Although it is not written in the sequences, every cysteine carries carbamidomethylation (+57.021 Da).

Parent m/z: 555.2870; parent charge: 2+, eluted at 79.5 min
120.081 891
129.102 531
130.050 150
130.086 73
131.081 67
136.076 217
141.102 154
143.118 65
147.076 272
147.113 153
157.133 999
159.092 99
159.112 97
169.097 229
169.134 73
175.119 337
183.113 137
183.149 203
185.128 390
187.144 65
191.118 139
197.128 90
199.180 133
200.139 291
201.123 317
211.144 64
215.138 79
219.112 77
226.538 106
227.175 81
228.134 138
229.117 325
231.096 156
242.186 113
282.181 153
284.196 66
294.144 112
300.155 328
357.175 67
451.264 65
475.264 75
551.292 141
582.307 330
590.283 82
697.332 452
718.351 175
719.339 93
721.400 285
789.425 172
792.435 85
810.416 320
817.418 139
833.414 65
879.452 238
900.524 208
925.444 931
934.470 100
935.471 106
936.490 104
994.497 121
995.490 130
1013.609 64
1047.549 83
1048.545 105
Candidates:
* ALDIDMYLR (confident, 99%)
PTMs: none | Backbone bonds with an ion: 6 of 8 | Species: Fervidobacterium pennivorans | Measured neutral mass: 1108.559 Da | Termini: one end was not made by the enzyme | Residues whose order the peaks leave open: A1-L2, Y7-L8
Fragment annotation:
* 136.08 = immonium Y
* 157.13 = a2
* 175.12 = y1
* 185.13 = b2
* 300.16 = b3
* 451.26 = y3
* 582.31 = y4
* 697.33 = y5
* 810.42 = y6
* 925.44 = y7

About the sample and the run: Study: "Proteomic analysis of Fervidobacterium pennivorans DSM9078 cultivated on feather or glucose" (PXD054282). Species: Fervidobacterium pennivorans DSM 9078. Sample details: strain: DSM 9078; genome: CP003260. The protein sample was treated with trypsin for digestion. Instrument of acquisition: Orbitrap Exploris 480.